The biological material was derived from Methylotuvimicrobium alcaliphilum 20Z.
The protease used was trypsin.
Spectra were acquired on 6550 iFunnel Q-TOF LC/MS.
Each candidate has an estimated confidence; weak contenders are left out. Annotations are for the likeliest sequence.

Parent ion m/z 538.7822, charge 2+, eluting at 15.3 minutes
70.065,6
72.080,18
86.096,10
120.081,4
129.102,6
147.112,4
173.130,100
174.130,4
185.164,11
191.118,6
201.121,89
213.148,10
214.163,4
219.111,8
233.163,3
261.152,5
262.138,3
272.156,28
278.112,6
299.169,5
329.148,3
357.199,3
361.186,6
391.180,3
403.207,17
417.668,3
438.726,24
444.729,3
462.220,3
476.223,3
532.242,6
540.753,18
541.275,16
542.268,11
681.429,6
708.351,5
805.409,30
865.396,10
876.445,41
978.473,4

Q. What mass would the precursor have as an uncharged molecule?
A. Neutral mass: 1075.550 Da; formula: (m/z − 1.00728) × 2.

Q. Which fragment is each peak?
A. a2 = 173.130, b2 = 201.121, y8 = 876.445, y7 = 805.409, b3 = 272.156, y8^2 = 438.726, imm(V) = 72.080, y7^2 = 403.207, imm(P) = 70.065, y1-18 = 129.102, y6 = 708.351, y1 = 147.112, imm(F) = 120.081, y3 = 391.180, y4 = 462.220, y2 = 262.138

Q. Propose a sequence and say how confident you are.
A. {"TVAPFVAEDK": 0.99}

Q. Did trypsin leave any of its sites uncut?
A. Count: 0.

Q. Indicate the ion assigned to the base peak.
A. The signal at m/z 173.130 is annotated a2: the first 2 residues (TV), charge 1+, minus CO.

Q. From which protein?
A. Methanol dehydrogenase, large subunit (mxaF, G4SV13), residues 188 to 197.